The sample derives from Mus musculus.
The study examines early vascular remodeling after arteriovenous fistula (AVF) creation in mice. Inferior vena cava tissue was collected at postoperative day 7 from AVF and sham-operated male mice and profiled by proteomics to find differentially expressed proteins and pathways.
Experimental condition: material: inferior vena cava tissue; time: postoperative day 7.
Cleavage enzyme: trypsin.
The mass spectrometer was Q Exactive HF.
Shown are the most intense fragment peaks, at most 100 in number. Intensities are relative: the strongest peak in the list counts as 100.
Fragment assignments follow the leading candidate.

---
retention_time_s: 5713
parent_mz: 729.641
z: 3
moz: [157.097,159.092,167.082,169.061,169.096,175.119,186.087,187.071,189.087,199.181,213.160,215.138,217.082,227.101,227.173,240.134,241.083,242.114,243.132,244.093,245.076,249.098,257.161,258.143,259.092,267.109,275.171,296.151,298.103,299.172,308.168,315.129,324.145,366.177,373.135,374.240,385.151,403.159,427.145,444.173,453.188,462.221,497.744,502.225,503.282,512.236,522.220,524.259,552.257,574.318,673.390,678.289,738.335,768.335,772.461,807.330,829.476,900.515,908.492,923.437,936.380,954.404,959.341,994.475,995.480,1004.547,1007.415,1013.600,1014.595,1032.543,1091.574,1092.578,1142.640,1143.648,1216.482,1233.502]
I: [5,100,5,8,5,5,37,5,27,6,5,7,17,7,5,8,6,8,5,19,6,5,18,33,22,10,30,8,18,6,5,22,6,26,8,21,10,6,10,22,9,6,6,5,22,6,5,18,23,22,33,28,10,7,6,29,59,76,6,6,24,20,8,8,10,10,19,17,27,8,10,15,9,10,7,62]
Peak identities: immonium W at 159.092, a2 at 189.087, b2 at 217.082, y2-H2O at 257.161, y2-NH3 at 258.143, y2 at 275.171, int. VEH at 366.177, b3-H2O at 385.151, b3 at 403.159, int. EHW at 453.188, b4 at 502.225, int. WVEH at 552.257, y5 at 678.289, b6 at 768.335, y6 at 807.330, y7 at 936.380, b7 at 954.404, y8 at 1007.415, y10-NH3 at 1216.482, y10 at 1233.502
Likeliest peptide: DTWVEHWPEAEEC(cam)QDQK (99%)
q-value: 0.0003; Neutral mass: 2185.901 Da; Order not shown by the fragments: D1-T2, E5-H6, P8-E9, C13-D15, Q16-K17